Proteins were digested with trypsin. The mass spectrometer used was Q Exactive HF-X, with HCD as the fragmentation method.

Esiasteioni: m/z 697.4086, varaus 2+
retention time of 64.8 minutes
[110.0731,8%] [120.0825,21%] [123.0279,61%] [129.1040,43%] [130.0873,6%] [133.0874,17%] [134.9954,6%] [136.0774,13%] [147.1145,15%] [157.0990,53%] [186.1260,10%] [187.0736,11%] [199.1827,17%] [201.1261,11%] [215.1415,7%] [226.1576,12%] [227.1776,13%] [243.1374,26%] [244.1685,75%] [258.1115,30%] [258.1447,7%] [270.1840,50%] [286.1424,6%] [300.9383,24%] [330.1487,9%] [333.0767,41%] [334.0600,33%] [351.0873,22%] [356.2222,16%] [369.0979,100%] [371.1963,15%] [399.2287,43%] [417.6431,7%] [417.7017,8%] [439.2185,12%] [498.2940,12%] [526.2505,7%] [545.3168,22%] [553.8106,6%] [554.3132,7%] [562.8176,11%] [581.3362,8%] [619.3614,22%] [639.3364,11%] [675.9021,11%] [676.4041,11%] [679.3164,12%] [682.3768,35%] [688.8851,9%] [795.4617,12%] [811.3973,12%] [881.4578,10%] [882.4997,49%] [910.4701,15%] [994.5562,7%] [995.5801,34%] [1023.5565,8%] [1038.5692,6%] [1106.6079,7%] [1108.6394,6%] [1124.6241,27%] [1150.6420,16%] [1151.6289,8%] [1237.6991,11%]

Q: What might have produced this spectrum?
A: [Carbamyl]-LLELSIHGMLPK - fairly confident, 85%

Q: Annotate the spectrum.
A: 110.0731: imm(H) | 129.1040: a1+ | 130.0873: y1-NH3+ | 147.1145: y1+ | 157.0990: b1+ | 201.1261: internal LS | 215.1415: internal LE-CO | 226.1576: y2-H2O+ | 243.1374: internal LE | 244.1685: y2+ | 270.1840: b2+ | 356.2222: internal LEL | 399.2287: b3+ | 439.2185: internal IHGM | 498.2940: y9++ | 545.3168: y5+ | 553.8106: y10-H2O++ | 554.3132: y10-H2O++ iso1 | 562.8176: y10++ | 581.3362: b5-H2O+ | 619.3614: y11++ | 682.3768: y6+ | 688.8851: p-NH3++ | 795.4617: y7+ | 882.4997: y8+ | 995.5801: y9+ | 1106.6079: y10-H2O+ | 1124.6241: y10+ | 1150.6420: b10+